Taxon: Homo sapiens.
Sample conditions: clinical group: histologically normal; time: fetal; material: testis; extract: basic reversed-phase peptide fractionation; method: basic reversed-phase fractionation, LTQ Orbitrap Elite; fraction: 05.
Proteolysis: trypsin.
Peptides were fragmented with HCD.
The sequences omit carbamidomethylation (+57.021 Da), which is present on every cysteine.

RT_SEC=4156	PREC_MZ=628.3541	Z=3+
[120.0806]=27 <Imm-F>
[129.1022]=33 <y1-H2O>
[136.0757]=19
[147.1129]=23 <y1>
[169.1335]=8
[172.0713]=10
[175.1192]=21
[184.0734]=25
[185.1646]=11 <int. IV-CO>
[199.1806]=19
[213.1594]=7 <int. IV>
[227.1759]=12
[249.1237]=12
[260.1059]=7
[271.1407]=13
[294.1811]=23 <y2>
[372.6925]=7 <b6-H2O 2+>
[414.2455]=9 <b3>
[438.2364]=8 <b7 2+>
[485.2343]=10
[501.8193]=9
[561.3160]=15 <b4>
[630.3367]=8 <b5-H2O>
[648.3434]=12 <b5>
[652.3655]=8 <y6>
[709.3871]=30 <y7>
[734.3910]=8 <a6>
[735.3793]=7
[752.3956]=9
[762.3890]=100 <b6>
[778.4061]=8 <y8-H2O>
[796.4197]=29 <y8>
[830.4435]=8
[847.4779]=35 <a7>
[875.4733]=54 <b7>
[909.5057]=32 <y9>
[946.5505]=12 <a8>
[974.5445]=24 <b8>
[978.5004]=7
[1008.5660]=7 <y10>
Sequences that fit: {"[Carbamyl]-RTLFSNIVLSGGSTLFK": 0.99}
Mods: carbamylation on the N-terminus | Theoretical neutral mass: 1882.0312 Da | Precursor mass error: +4.9 ppm | Species: Homo sapiens | Stretches of unproven order: R1-L3, G12-L15